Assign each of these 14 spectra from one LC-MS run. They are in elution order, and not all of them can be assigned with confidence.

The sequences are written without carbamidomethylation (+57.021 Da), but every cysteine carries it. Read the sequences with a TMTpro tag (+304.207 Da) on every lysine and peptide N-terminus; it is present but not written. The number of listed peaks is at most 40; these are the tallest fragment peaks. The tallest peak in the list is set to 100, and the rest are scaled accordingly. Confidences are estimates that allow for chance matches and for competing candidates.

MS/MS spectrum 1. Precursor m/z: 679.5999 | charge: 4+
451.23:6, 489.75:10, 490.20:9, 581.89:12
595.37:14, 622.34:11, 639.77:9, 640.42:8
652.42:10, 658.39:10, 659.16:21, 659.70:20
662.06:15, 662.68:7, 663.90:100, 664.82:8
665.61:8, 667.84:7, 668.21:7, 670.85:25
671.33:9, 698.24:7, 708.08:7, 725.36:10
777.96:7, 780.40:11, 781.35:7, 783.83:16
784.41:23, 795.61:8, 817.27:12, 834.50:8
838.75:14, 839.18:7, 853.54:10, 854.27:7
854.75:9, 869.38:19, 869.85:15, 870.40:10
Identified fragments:
451.23: y1 +K
595.37: y3 +GS
780.40: y5 +GQ
783.83: y12(2+)
834.50: y13(2+) +T
725.36: b4
869.38: b12(2+)
781.35: y5 isotope
Candidates:
1. SM[Oxidation]SVYCTPTRPHPTGQGSK | very high

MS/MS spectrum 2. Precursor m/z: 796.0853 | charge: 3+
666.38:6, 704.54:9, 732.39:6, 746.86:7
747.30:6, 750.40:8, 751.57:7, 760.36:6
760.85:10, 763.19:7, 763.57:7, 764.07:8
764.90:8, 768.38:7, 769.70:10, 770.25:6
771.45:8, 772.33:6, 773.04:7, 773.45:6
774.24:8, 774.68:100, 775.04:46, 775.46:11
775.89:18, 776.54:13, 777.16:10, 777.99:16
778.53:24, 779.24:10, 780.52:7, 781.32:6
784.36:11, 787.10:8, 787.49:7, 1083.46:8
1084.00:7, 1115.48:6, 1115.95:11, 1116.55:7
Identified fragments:
704.54: y11(2+)
Candidates:
1. M[Oxidation]AAAGGTVSGPSSACKPGR | low

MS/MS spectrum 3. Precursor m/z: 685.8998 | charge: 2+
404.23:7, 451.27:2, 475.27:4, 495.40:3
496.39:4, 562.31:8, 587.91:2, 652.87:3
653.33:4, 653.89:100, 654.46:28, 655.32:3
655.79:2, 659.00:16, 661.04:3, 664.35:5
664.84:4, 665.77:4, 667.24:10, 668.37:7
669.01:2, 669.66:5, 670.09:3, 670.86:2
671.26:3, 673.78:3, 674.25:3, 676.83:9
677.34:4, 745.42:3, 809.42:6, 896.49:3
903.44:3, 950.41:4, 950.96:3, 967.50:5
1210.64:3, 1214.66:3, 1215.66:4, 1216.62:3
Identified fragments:
451.27: y1 +K
809.42: y4 +PM[Oxidation]N
896.49: y5 +S
967.50: y6 +A
404.23: b1 +V
475.27: b2 +A
562.31: b3 +S
950.41: y6-17
903.44: b6-17
676.83: p-18(2+)
Candidates:
1. VASPM[Oxidation]NK | very high

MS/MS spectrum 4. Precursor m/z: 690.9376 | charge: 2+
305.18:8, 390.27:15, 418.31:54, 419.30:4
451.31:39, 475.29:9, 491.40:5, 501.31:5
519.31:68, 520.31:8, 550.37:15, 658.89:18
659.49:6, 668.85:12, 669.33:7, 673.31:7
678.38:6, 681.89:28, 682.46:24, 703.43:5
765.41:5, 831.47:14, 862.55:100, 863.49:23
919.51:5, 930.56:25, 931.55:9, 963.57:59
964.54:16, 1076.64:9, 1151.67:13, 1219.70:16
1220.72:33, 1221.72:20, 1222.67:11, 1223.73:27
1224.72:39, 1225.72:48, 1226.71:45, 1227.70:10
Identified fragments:
451.31: y1 +K
550.37: y2 +V
678.38: y3 +Q
765.41: y4 +S
862.55: y5 +P
963.57: y6 +T
418.31: b1 +L
519.31: b2 +T
703.43: b4 +PS
831.47: b5 +Q
930.56: b6 +V
501.31: b2-18
390.27: a1
491.40: a2
681.89: p-18(2+)
419.30: b1 isotope
520.31: b2 isotope
863.49: y5 isotope
931.55: b6 isotope
964.54: y6 isotope
Candidates:
1. LTPSQVK | high

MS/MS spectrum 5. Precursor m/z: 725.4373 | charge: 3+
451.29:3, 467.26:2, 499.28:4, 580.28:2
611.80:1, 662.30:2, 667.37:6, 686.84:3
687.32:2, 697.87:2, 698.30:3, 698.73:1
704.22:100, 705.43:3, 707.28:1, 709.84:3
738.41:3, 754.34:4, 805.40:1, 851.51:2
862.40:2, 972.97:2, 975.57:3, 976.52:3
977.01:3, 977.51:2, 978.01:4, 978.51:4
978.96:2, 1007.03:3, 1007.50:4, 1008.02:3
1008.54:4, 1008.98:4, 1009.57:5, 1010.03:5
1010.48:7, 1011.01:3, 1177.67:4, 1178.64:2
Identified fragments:
451.29: y1 +K
667.37: y3 +SE
738.41: y4 +A
851.51: y5 +L
1177.67: y8 +PQT
499.28: b3(2+) +M[Oxidation]IK
1178.64: y8 isotope
Candidates:
1. M[Oxidation]IKPQTLASEK | high

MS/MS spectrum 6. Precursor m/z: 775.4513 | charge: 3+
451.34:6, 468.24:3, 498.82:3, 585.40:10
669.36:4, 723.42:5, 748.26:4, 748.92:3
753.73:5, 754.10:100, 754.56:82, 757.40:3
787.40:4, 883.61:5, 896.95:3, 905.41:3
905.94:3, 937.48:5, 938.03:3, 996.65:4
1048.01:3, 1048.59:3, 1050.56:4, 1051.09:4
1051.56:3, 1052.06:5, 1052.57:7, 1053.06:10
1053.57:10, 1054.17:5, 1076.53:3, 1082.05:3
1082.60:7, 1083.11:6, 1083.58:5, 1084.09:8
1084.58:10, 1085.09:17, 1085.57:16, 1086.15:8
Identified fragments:
451.34: y1 +K
883.61: y2 +K
996.65: y3 +L
468.24: b1 +Y
787.40: b4 +M[Oxidation]GD
937.48: b12(2+)
Candidates:
1. YM[Oxidation]GDLSGGQVLKK | high

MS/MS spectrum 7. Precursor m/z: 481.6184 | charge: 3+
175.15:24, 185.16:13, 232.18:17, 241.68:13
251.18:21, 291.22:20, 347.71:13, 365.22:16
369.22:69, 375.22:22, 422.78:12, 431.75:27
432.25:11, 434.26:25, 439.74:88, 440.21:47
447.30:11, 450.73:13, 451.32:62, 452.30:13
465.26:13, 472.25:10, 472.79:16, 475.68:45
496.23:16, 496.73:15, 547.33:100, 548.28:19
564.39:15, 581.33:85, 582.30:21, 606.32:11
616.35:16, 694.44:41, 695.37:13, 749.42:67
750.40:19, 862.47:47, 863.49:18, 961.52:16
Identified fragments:
451.32: y1 +K
564.39: y2 +L
375.22: y4(2+) +PS
862.47: y5 +N
432.25: y5(2+)
434.26: b1 +E
581.33: b2 +F
440.21: b5(2+) +NPS
547.33: y2-17
422.78: y5-18(2+)
475.68: p-18(3+)
452.30: y1 isotope
548.28: y2-17 isotope
582.30: b2 isotope
863.49: y5 isotope
Candidates:
1. EFNPSLK | very high

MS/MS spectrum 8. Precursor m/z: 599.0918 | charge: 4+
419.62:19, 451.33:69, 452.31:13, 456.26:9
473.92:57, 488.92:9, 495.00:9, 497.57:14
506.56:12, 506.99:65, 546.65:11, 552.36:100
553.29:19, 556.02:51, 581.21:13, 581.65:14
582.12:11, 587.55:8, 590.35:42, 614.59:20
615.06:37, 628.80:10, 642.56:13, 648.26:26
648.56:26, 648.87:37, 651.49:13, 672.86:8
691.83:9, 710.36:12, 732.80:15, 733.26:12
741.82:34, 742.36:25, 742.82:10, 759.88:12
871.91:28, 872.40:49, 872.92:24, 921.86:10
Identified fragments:
451.33: y1 +K
552.36: y2 +T
651.49: y3 +V
506.99: y6(2+) +TPY
587.55: b3 +QGP
741.82: b11(2+)
872.40: b13(2+) +PY
921.86: b14(2+) +V
452.31: y1 isotope
553.29: y2 isotope
Candidates:
1. QGPLHGM[Oxidation]LINTPYVTK | high

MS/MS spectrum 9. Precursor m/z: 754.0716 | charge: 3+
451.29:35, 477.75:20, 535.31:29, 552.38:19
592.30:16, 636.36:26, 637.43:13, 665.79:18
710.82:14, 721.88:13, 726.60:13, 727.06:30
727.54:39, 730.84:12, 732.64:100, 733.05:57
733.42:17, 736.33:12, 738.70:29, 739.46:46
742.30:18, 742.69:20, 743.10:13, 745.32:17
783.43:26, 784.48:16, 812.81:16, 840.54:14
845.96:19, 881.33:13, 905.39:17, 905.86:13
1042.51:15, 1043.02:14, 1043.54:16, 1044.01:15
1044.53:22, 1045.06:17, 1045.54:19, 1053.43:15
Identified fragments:
451.29: y1 +K
727.54: y3 +M[Oxidation]E
710.82: b9(2+) or y9-18(2+)
840.54: y4 or y11(2+)
905.39: b12(2+) or y12(2+)
Candidates:
1. M[Oxidation]EQLNELELLM[Oxidation]EK | moderate

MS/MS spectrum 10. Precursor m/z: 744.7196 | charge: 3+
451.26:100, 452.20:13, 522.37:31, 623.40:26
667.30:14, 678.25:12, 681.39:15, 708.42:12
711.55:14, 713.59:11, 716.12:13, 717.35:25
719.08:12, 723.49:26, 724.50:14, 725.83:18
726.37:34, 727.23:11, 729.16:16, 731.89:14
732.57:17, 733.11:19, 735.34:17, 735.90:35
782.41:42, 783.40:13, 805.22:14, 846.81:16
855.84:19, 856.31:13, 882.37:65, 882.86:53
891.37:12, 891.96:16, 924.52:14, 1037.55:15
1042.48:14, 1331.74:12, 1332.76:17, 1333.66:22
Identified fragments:
451.26: y1 +K
522.37: y2 +A
623.40: y3 +T
725.83: y10(2+)
681.39: b4
782.41: b5 +T
1042.48: b7 +PY
1333.66: b10 +GYA
667.30: b10(2+)
805.22: b12(2+) +M[Oxidation]E
855.84: b13(2+) +T
891.37: b14(2+) +A
731.89: b11-18(2+)
882.37: b14-18(2+)
452.20: y1 isotope
783.40: b5 isotope
Candidates:
1. ASFATPYGYAM[Oxidation]ETAK | very high

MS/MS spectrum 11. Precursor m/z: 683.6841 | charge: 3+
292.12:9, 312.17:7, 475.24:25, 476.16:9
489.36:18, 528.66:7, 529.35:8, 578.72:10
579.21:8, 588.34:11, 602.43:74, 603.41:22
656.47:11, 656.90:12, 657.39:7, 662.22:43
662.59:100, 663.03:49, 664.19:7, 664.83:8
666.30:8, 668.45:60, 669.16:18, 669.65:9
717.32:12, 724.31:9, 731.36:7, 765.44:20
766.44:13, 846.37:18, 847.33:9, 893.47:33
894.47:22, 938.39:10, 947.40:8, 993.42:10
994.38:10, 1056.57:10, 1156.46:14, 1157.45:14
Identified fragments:
312.17: y2 +HR
475.24: y3 +Y
588.34: y4 +I
717.32: y5 +E
846.37: y6 +E
993.42: y7 +M[Oxidation]
1156.46: y8 +Y
578.72: y8(2+)
724.31: y10(2+) +YQ
489.36: b2 +AI
765.44: b4 +IY
893.47: b5 +Q
1056.57: b6 +Y
528.66: b6(2+)
731.36: b9(2+) +M[Oxidation]EE
938.39: b12(2+) +IYH
602.43: b3 or b7(2+)
476.16: y3 isotope
847.33: y6 isotope
894.47: b5 isotope
Candidates:
1. AIIYQYM[Oxidation]EEIYHR | very high

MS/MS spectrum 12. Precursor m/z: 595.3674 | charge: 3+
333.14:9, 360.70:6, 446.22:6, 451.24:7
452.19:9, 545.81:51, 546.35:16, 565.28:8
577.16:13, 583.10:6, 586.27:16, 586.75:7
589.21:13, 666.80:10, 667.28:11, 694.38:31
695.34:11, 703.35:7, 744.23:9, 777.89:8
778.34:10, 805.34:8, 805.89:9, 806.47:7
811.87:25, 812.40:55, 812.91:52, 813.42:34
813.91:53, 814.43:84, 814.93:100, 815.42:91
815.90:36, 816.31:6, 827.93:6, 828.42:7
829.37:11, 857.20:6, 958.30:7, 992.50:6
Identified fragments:
360.70: y3(2+) +IKR
545.81: y7(2+)
667.28: y9(2+) +IE
452.19: b1 +F
565.28: b2 +I
694.38: b3 +E
805.89: b9(2+)
589.21: b8(2+) or y2-18
695.34: b3 isotope
Candidates:
1. FIELGAEIKR | high

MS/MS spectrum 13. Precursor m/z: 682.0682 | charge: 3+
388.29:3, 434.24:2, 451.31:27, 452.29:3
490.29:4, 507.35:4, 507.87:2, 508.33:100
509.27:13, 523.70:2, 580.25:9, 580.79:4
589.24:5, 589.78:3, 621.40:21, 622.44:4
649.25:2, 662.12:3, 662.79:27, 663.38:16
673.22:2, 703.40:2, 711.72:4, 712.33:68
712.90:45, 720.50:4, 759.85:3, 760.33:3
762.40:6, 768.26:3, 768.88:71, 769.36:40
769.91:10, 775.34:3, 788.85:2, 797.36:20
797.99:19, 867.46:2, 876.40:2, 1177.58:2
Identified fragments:
451.31: y1 +K
508.33: y2 +G
621.40: y3 +L
720.50: y4 +V
867.46: y5 +F
434.24: b1 +E
649.25: b4 +SGA
762.40: b5 +I
876.40: b6 +N
1177.58: b9 +TSL
589.24: b9(2+)
662.79: b10(2+) +F
712.33: b11(2+) +V
768.88: b12(2+) +L
490.29: y2-18
580.25: b9-18(2+)
452.29: y1 isotope
509.27: y2 isotope
622.44: y3 isotope
Candidates:
1. ESGAINTSLFVLGK | very high

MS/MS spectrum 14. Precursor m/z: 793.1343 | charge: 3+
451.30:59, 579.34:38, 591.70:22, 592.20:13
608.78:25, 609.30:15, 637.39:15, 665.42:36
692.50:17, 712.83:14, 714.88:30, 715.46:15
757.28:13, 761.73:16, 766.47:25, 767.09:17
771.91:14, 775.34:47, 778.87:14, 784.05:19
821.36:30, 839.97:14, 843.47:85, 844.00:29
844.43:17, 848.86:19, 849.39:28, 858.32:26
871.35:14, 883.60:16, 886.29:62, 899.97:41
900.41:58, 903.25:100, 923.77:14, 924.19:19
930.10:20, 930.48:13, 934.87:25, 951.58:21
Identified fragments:
451.30: y1 +K
579.34: y2 +Q
692.50: y3 +L
821.36: y4 +E
608.78: b9(2+)
665.42: b10(2+) +L
714.88: b11(2+) +V
843.47: b13(2+) +QE
899.97: b14(2+) +L
Candidates:
1. AQATQLLEGLVQELQK | high

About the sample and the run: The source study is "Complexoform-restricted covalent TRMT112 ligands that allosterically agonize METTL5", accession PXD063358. Material from Homo sapiens was analysed. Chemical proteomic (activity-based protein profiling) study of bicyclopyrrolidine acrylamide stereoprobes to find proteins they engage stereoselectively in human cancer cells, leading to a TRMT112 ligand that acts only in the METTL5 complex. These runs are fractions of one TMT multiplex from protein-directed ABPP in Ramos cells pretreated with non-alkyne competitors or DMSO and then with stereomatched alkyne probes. The sample: strain: Ramos; material: cells; extract: streptavidin enrichment of probe-labelled proteins (protein-directed ABPP); method: TMT multiplex, MS3, Orbitrap; multiplexed conditions: DMSO or competitors FWG-1A, FWG-1B, FWG-2A, FWG-2B (50 µM, 3 h) followed by alkyne probes FWG-3A, FWG-3B, FWG-4A, FWG-4B (10 µM, 1 h); fraction: 09. Peptides were generated by digestion with trypsin. Acquired with CID fragmentation. Fragment masses are of low resolution, good to about 0.5 m/z.